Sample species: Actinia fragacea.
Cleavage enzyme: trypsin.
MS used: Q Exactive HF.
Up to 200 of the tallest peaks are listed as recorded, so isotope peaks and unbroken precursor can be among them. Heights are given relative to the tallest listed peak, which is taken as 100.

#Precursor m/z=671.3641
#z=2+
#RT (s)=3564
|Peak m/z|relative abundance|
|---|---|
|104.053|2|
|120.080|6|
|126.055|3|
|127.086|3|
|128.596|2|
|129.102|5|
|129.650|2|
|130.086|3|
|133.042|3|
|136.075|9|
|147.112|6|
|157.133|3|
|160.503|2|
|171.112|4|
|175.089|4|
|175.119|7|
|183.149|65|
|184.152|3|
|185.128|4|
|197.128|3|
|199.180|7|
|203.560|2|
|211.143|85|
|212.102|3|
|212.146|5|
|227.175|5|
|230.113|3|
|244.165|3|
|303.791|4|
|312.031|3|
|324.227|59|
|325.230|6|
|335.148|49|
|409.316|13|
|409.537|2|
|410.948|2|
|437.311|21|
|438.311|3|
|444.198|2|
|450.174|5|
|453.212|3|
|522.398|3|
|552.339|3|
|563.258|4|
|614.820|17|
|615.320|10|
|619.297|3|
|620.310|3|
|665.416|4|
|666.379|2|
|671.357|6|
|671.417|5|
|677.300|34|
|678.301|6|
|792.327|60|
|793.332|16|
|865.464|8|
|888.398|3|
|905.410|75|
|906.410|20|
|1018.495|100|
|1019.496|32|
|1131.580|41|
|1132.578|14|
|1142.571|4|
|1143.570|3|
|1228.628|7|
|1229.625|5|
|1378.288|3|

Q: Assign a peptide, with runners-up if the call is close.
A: {"LPILIDNLDC[Carbamidomethyl]R": "high, 99%"}

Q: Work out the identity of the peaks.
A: 1018.50: y8+; 211.14: b2+; 905.41: y7+; 183.15: a2+; 792.33: y6+; 324.23: b3+; 335.15: y2+; 1131.58: y9+; 677.30: y5+; 1019.50: y8+ isotope; 437.31: b4+; 906.41: y7+ isotope; 614.82: y10++; 793.33: y6+ isotope; 1132.58: y9+ isotope; 409.32: a4+; 615.32: y10++ isotope; 199.18: internal IL-CO; 1228.63: y10+; 175.12: y1+; 671.36: prec++; 325.23: b3+ isotope; 678.30: y5+ isotope; 450.17: y3+; 1229.63: y10+ isotope; 212.15: b2+ isotope; 227.18: internal IL; 563.26: y4+; 665.42: b6+; 184.15: a2+ isotope; 438.31: b4+ isotope; 552.34: internal PILID; 133.04: immonium C(cam); 453.21: y7++; 666.38: internal PILIDN

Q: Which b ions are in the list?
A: b2, b3, b4 and b6.